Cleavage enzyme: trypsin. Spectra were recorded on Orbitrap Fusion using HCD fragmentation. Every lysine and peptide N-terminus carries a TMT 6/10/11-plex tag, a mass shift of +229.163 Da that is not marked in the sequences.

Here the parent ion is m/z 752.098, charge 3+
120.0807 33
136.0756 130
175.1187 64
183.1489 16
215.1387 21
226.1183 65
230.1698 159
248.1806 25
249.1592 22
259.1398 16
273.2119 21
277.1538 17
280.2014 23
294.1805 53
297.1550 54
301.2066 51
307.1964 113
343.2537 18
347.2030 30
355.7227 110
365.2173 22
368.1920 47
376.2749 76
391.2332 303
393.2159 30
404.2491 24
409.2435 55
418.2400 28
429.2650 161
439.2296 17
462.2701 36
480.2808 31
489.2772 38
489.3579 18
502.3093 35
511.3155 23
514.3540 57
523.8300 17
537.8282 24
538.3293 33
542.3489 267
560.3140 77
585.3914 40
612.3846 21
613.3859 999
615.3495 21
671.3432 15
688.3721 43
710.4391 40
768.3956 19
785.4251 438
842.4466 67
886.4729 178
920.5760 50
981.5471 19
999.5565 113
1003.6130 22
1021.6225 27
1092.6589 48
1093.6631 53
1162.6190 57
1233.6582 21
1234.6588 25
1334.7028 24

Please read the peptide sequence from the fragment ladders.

A neutral mass of 2253.272 Da follows from the precursor at m/z 752.098 with charge 3+.

From a start of water plus a proton (19.018), the y ions read from the C-terminal end:
y1 175.1187: +156.1009 = R
y3 347.2030: +172.0843 = possibly A + T
y4 418.2400: +71.0370 = A
y5 489.2772: +71.0372 = A
y6 560.3140: +71.0368 = A
y7 688.3721: +128.0581 = Q
y8 785.4251: +97.0530 = P
y9 886.4729: +101.0478 = T
y10 999.5565: +113.0836 = L/I
y11 1162.6190: +163.0625 = Y
y12 1233.6582: +71.0392 = A
y13 1334.7028: +101.0446 = T
Delta (MH+ - last y): 919.58 = an unresolved gap

b ions read from the N-terminal end; the starting point is a proton (1.007):
b1 301.2066: +300.1993 = A with the terminal +229.16
b2 429.2650: +128.0584 = Q
b3 542.3489: +113.0839 = L/I
b4 613.3859: +71.0370 = A
b5 710.4391: +97.0532 = P
b7 920.5760: +210.1369 = possibly L/I + P
b8 1021.6225: +101.0465 = T
b9 1092.6589: +71.0364 = A

These steps get as far as AQLAP[210.1369 Da]TAYLTPQAAA[172.0843 Da]R, leaving the gaps open. Each L may be isoleucine.

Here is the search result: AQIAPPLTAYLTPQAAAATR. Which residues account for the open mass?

PL weighs 210.137, for the gap of 210.1369.
AT weighs 172.085, for the gap of 172.0843.
Total: 2253.268 Da calculated, 2253.272 Da from the precursor.

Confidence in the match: high, 99%
What each peak is:
Imm-Y 136.0756
y1 175.1187
int. LT 215.1387
int. PQ 226.1183
intact tag 230.1698
int. YL-CO 249.1592
y2-NH3 259.1398
a1 273.2119
int. YL 277.1538
int. PQA 297.1550
b1 301.2066
y3 347.2030
int. PQAA 368.1920
y8++ 393.2159
int. PPLT 409.2435
y4 418.2400
b2 429.2650
int. PQAAA 439.2296
int. PPLTA 480.2808
y5 489.2772
a3 514.3540
b3 542.3489
y6 560.3140
a4 585.3914
b4 613.3859
y7-NH3 671.3432
y7 688.3721
b5 710.4391
y8-NH3 768.3956
y8 785.4251
y9 886.4729
b7 920.5760
y10-H2O 981.5471
y10 999.5565
b8-H2O 1003.6130
b8 1021.6225
b9 1092.6589
b9 M+1 1093.6631
y11 1162.6190
y12 1233.6582
y12 M+1 1234.6588
y13 1334.7028